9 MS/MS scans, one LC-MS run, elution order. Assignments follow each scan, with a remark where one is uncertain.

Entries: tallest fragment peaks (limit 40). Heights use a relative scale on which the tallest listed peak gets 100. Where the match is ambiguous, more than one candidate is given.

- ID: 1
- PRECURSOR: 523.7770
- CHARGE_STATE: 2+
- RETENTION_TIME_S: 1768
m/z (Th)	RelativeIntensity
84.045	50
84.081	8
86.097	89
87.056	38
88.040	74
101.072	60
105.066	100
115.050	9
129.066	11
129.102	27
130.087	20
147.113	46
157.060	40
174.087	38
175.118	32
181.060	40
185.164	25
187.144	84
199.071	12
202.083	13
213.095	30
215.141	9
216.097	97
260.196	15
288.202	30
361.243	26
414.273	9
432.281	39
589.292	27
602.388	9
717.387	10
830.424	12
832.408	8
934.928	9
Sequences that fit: {"NSQDAVATLK": "99%"}
Peak assignments:
86.10: Imm-L/I
88.04: Imm-D
101.07: Imm-Q
84.05: Imm-Q-NH3
147.11: y(1)
432.28: y(4)
87.06: a(1)
174.09: a(2)
129.10: y(1)-H2O
361.24: y(3)
130.09: y(1)-NH3
260.20: y(2)
202.08: b(2)
602.39: y(6)
414.27: y(4)-H2O
84.08: Imm-K-NH3

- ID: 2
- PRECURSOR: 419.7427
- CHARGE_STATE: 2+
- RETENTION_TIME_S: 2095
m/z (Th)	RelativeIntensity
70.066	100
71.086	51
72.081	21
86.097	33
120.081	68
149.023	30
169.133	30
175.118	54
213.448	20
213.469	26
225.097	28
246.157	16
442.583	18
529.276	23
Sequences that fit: {"IPVPGEAR": "90%"}
Peak assignments:
70.07: Imm-P
175.12: y(1)
86.10: Imm-L/I
529.28: y(5)
72.08: Imm-V
246.16: y(2)

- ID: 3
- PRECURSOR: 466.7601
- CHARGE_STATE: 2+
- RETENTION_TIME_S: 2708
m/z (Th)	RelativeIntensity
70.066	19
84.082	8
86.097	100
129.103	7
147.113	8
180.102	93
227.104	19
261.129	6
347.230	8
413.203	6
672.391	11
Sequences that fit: {"IM[+15.9949]PEVSLK": "90%"}
Peak assignments:
86.10: Imm-L/I
227.10: internal PE
70.07: Imm-P
672.39: y(6)
84.08: Imm-K-NH3
147.11: y(1)
347.23: y(3)
129.10: y(1)-H2O
413.20: internal PEVS
261.13: b(2)

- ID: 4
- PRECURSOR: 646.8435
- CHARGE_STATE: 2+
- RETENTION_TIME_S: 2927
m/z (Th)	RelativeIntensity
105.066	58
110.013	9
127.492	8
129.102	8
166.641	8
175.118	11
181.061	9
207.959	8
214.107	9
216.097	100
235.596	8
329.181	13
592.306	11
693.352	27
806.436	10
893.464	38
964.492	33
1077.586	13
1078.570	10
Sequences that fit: {"SQLASLTSGSVSR": "99%"}
Peak assignments:
216.10: b(2)
893.46: y(9)
693.35: y(7)
1077.59: y(11)
329.18: b(3)
592.31: y(6)
175.12: y(1)
806.44: y(8)

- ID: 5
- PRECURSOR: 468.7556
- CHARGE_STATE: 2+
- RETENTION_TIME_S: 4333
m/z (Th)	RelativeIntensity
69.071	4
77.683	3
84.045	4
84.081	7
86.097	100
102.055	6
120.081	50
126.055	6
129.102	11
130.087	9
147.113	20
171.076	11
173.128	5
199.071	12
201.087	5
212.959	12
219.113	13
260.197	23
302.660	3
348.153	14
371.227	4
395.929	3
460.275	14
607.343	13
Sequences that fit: {"ESIFAEIK": "99%"}
Peak assignments:
86.10: Imm-L/I
120.08: Imm-F
260.20: y(2)
147.11: y(1)
348.15: internal FAE
460.28: y(4)
219.11: internal FA
607.34: y(5)
199.07: b(2)-H2O
129.10: y(1)-H2O
130.09: y(1)-NH3
84.08: Imm-K-NH3
102.06: a(1)
201.09: internal AE
84.05: Imm-E-H2O
371.23: y(3)-H2O

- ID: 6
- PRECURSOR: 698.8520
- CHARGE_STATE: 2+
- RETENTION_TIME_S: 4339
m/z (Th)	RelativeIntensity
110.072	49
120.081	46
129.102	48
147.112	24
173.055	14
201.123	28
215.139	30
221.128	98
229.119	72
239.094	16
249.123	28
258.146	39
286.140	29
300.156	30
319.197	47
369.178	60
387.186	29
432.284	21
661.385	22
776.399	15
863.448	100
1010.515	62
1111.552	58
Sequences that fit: {"DGITFSDGTALTAK": "99%"}
Peak assignments:
863.45: y(9)
221.13: internal TF-CO
1010.52: y(10)
369.18: b(4)-H2O
1111.55: y(11)
129.10: y(1)-H2O
319.20: y(3)
120.08: Imm-F
258.15: a(3)
215.14: internal IT
286.14: b(3)
387.19: b(4)
249.12: internal TF
201.12: y(2)-NH3
147.11: y(1)
661.39: y(7)
432.28: y(4)
173.06: b(2)

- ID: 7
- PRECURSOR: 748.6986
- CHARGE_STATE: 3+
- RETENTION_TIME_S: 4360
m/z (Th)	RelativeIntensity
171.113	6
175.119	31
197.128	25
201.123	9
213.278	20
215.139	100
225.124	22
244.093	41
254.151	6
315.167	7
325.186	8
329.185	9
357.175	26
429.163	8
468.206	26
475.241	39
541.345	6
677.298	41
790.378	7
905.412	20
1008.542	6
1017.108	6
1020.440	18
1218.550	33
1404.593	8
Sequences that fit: {"ELGADLIKADPTDDISDYHR": "90%"}
Peak assignments:
215.14: a(2)
677.30: y(5)
244.09: internal GAD
475.24: y(3)
1218.55: y(10)
175.12: y(1)
357.18: internal LGAD
468.21: b(5)-H2O
225.12: b(2)-H2O
905.41: y(7)
1020.44: y(8)
201.12: internal IS
1404.59: y(12)
429.16: internal DPTD
790.38: y(6)
315.17: internal KAD
1008.54: b(10)-H2O
171.11: internal LG

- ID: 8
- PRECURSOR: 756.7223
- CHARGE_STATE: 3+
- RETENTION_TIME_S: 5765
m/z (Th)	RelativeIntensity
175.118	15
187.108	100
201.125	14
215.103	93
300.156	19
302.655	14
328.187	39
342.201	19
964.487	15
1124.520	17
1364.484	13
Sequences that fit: {"DVLIDIAYAGIC[+57.0215]HSDIHTVR": "90%"}
Peak assignments:
187.11: a(2)
215.10: b(2)
328.19: b(3)
342.20: internal LID
300.16: internal DIA
1124.52: y(9)
175.12: y(1)
964.49: y(8)

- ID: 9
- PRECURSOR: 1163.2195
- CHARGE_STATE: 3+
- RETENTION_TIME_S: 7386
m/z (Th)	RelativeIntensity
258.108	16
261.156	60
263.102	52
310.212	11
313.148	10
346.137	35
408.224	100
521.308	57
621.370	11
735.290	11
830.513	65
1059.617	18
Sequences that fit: {"DFTQEGGPQSFIYDASQHYQEAGTPLVIFGGK": "60%"}
Peak assignments:
408.22: y(4)
830.51: y(8)
261.16: y(3)
521.31: y(5)
263.10: b(2)
346.14: b(3)-H2O
1059.62: y(11)
258.11: internal QE
310.21: internal PLV
735.29: b(7)
313.15: internal PQS

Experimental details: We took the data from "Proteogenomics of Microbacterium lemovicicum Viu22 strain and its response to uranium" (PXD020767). Organism(s): Microbacterium sp. LEw-1055. The proteins underwent trypsin digestion. Acquisition was done on Q Exactive HF.